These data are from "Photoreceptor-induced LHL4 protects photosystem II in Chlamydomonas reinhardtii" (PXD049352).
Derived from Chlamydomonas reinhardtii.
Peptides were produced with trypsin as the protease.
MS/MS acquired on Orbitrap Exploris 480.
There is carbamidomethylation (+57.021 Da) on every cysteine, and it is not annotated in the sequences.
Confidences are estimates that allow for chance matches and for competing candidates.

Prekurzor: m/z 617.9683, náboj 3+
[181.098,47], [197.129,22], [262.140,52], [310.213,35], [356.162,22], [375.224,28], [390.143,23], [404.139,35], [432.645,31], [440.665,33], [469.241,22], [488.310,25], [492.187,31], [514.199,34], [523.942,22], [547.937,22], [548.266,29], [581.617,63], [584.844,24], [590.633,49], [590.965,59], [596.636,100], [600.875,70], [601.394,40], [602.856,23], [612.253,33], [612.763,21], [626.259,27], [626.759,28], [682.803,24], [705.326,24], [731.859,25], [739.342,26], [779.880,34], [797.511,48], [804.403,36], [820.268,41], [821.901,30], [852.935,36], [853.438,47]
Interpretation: M[Oxidation]PTFFETFPVLLLDK, carrying a calcium ion in place of two protons (+37.947 Da) at an undetermined site (prob. 90%)
Protein: Photosystem II CP47 reaction center protein (psbB, P37255)
Location: 359-373
Precursor neutral mass: 1850.883 Da
Peak identities: y(2) (262.140), y(3) (375.224), y(4) (488.310), y(5) (601.394), y(7) (797.511), y(13)^2 (804.403), y(14)^2 (852.935), b(2)-CH4SO (181.098), precursor-CH4SO^3 (596.636), y(14)^2+i (853.438)